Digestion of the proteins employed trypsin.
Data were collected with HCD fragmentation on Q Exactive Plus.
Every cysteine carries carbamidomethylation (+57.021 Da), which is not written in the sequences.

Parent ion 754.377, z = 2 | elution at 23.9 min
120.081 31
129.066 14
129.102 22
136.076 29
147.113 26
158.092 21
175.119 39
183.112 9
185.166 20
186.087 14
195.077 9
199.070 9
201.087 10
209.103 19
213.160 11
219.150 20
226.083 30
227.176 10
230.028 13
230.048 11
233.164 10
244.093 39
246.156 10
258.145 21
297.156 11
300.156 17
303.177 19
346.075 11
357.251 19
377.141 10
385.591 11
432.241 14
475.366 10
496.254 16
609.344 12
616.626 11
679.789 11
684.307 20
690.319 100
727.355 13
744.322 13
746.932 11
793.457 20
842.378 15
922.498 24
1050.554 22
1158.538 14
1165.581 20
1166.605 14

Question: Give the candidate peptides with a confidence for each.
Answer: ENVDQEALLSYAR
Match probability: 99%

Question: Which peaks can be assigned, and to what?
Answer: [(136.076, "Imm-Y"), (158.092, "y1-NH3"), (175.119, "y1"), (226.083, "b2-H2O"), (244.093, "b2"), (246.156, "y2"), (496.254, "y4"), (793.457, "y7"), (922.498, "y8"), (1050.554, "y9"), (1165.581, "y10")]

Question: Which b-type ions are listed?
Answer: b2.

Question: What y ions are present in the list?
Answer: y1, y2, y4, y7, y8, y9 and y10.

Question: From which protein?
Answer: [F-actin]-monooxygenase MICAL3 (MICAL3, Q7RTP6), residues 328 to 340.

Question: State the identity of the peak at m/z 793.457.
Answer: Identity of m/z 793.457: y7 - the last 7 residues (ALLSYAR), charge 1+.